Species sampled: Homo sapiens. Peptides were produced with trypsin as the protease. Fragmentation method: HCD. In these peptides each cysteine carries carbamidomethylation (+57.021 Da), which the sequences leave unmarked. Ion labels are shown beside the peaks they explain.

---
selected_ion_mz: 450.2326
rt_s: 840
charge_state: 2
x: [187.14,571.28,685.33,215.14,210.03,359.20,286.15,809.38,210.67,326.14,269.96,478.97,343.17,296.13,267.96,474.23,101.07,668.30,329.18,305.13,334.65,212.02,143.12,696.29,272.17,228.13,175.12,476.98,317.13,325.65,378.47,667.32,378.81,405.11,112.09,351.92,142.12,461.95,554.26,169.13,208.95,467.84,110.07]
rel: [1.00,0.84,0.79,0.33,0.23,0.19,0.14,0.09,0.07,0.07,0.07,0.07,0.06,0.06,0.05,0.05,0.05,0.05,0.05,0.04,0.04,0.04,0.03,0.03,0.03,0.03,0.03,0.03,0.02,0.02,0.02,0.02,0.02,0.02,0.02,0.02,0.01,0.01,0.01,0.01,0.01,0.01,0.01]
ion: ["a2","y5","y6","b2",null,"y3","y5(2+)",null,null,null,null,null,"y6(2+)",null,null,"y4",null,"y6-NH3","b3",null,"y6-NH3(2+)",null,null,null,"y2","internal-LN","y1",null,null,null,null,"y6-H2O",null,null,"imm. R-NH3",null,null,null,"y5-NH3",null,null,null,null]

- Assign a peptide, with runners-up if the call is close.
  * TLNPDSPR: secure

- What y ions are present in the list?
  y1, y2, y3, y4, y5 and y6.

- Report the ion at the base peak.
  Peak m/z 187.14 -> a2: the first 2 residues (TL), charge 1+, minus CO.